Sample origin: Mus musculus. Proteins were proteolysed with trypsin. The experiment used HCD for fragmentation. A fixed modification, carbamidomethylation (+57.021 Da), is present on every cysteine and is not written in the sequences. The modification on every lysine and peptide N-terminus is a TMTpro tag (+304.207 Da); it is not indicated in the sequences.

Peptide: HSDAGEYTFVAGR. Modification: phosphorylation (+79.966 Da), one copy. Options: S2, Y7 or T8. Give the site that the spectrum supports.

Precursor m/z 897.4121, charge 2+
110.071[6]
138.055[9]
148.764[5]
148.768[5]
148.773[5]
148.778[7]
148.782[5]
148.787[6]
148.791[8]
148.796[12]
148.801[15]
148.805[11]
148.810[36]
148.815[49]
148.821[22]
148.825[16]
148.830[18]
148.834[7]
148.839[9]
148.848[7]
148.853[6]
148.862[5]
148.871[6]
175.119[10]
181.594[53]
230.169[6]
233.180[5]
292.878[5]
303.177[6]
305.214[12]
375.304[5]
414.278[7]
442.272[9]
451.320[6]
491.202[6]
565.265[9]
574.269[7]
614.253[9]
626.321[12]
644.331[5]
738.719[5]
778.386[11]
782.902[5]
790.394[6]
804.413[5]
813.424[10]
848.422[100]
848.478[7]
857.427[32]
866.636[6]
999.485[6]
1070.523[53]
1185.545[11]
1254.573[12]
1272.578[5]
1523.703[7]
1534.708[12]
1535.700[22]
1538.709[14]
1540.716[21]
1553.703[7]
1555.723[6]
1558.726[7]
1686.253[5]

Take y(7) at 813.424, y(10) at 1070.523 and y(11) at 1185.545: this evidence fits S2 and not Y7. When tested against y(7) at 813.424, y(10) at 1070.523 and y(11) at 1185.545, the placement at S2 holds and the placement at T8 does not. HS[Phospho]DAGEYTFVAGR, modified at S2.

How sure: 0.99
Marked peaks: 175.12 = y(1), 303.18 = y(3), 813.42 = y(7), 999.49 = y(9), 1070.52 = y(10), 1185.55 = y(11), 442.27 = b(1), 491.20 = b(6)++, 1254.57 = y(12)-H3PO4, 626.32 = b(3)-H3PO4, 574.27 = b(8)-H3PO4++, 614.25 = b(8)-H2O++, 414.28 = a(1), 848.42 = parent-H3PO4++, 110.07 = imm(H), 305.21 = whole tag